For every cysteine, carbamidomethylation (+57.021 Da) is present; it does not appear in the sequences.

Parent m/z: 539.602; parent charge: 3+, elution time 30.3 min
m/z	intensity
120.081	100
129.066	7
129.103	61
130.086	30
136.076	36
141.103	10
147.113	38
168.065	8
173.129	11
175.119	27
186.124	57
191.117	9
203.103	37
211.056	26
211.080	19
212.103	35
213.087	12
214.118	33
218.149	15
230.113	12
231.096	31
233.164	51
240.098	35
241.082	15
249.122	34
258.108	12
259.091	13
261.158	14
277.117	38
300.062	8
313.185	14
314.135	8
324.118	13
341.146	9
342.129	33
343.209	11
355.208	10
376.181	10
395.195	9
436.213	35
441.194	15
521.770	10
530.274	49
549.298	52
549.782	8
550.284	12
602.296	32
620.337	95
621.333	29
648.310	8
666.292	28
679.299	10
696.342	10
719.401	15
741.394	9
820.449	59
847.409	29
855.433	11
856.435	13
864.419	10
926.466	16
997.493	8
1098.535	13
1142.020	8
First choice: IFEETAANEKEHAK (0.98)
PTMs: none
Chemical formula: C70H109N19O25
Calculated mass: 1615.7842 Da
Explained intensity: 25%
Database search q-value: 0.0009
Cleavage: one end was not made by the enzyme
Order not fixed by the main ion series: I1-F2, E9-E11
Interpreted peaks:
ion	m/z
F immonium	120.081
y1-18	129.103
y1-17	130.086
y1	147.113
y2	218.149
a2	233.164
b2	261.158
y3	355.208
y10^2+	549.782
y6	741.394
y7	855.433
y8	926.466
y9	997.493
y10	1098.535

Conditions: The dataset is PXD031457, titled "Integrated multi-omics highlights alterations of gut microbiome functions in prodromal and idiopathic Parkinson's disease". The sample: organism: human gut metagenome; material: feces. The proteins underwent trypsin digestion. Spectra were acquired on Q Exactive HF.